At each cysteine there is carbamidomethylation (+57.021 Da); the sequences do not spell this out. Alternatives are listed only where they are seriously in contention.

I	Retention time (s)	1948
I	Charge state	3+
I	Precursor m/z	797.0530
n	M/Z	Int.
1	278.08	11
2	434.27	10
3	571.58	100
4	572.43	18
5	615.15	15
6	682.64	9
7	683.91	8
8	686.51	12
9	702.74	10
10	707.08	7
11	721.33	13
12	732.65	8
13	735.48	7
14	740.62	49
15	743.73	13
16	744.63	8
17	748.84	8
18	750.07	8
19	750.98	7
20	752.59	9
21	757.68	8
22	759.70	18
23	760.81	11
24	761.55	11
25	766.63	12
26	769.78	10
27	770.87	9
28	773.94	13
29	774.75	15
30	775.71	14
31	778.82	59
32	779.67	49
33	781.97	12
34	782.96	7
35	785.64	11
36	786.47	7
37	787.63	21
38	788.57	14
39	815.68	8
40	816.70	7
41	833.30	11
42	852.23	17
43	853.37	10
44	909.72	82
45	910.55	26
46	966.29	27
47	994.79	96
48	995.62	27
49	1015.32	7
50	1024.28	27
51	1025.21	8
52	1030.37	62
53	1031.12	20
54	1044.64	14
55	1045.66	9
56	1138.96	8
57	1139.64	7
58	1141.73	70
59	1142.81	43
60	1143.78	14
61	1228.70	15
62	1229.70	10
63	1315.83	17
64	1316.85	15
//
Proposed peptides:
1. LGCAGLDFNSGVESQ(+0.98)PGIKDPAR 50%
2. LGCAGLDFN(+0.98)SGVESQPGIKDPAR 20%
Localization is not certain.
Measured neutral mass: 2388.137 Da
What each peak is, taking the likeliest candidate: 721.33 [y14++], 778.82 [y15++], 852.23 [y16++], 909.72 [y17++], 994.79 [y19++], 1030.37 [y20++], 740.62 [y21+++], 1138.96 [y22++], 1024.28 [b20++], 759.70 [y22+++ or b15-H2O++], 966.29 [y18++ or b19++]

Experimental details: Protein digestion was performed with trypsin. Acquisition details: instrument LTQ Orbitrap Elite, fragmentation CID. MS2 resolution: low (0.5 m/z tolerance).